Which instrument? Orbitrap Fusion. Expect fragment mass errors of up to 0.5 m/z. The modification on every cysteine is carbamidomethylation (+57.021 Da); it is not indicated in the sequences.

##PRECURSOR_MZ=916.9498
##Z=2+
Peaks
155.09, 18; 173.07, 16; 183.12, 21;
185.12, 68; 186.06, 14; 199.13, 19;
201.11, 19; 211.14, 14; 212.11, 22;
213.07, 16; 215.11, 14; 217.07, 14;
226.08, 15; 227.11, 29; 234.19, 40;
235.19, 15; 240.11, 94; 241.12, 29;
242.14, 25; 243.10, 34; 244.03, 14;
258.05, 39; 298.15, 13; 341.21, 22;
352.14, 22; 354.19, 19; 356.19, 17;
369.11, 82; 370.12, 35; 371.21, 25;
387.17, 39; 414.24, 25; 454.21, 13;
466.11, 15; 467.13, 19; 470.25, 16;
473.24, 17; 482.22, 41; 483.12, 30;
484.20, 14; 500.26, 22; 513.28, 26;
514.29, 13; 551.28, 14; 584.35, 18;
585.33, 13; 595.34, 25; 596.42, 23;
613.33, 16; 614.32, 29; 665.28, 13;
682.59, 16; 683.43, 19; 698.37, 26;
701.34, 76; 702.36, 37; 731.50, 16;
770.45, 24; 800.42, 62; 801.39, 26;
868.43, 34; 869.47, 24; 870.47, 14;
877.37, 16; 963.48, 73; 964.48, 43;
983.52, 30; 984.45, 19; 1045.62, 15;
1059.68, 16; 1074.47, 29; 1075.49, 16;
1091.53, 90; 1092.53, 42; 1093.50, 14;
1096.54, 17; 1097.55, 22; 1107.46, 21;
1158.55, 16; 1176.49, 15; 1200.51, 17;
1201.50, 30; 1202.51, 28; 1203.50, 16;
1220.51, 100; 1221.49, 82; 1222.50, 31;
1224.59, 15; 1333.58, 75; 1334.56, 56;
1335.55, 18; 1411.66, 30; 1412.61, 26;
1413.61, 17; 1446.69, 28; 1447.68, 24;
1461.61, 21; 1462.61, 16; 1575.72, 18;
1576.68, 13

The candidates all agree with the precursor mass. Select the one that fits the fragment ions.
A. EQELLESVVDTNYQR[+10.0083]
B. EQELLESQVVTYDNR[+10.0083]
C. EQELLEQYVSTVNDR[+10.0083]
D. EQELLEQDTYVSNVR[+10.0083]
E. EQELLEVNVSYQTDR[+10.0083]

C
The b and y ions that match come to 10 for A, 11 for B, 18 for C, 14 for D and 10 for E.

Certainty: 0.99
Assignments:
* 185.12 = y1
* 240.11 = b2-H2O
* 258.05 = b2
* 369.11 = b3-H2O
* 387.17 = b3
* 414.24 = y3
* 482.22 = b4-H2O or y8++
* 500.26 = b4
* 513.28 = y4
* 595.34 = b5-H2O
* 613.33 = b5
* 614.32 = y5
* 701.34 = y6
* 702.36 = y6 isotope
* 800.42 = y7
* 801.39 = y7 isotope
* 963.48 = y8
* 964.48 = y8 isotope
* 1074.47 = y9-NH3
* 1075.49 = y9-NH3 isotope
* 1091.53 = y9
* 1092.53 = y9 isotope
* 1201.50 = b10-H2O
* 1220.51 = y10
* 1221.49 = y10 isotope
* 1333.58 = y11
* 1334.56 = y11 isotope
* 1446.69 = y12
* 1447.68 = y12 isotope
* 1575.72 = y13
* 1576.68 = y13 isotope